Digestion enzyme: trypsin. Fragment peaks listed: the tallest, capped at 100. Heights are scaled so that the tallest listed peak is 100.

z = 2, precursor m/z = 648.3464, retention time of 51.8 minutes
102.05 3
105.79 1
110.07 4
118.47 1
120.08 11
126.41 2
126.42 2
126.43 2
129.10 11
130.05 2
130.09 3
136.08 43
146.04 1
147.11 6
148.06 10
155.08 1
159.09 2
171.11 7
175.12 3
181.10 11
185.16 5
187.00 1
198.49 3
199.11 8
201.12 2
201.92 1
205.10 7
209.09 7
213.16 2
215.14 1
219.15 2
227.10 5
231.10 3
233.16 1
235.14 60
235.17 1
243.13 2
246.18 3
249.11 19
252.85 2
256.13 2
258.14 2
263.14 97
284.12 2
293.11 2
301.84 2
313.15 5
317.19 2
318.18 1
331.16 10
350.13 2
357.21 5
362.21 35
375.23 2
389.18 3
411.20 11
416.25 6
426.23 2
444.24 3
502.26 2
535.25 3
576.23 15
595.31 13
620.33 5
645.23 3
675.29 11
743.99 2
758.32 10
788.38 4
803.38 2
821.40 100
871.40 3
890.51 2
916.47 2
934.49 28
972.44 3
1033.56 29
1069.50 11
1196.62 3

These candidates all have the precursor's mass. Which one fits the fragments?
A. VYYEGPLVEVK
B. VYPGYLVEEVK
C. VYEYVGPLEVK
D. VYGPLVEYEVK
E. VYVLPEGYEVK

The answer is E.

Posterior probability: 99%
Peak annotations: 102.05 is Imm-E, 129.10 is y1-H2O, 130.09 is y1-NH3, 136.08 is Imm-Y, 147.11 is y1, 185.16 is int VL-CO, 199.11 is int PE-CO, 209.09 is int PE-H2O, 213.16 is int VL, 227.10 is int PE, 235.14 is a2, 246.18 is y2, 263.14 is b2, 284.12 is int PEG, 293.11 is int YE, 350.13 is int EGY, 357.21 is y3-H2O, 362.21 is b3, 375.23 is y3, 411.20 is y7^2, 576.23 is int PEGYE, 595.31 is y5, 821.40 is y7, 916.47 is y8-H2O, 934.49 is y8, 1033.56 is y9, 1196.62 is y10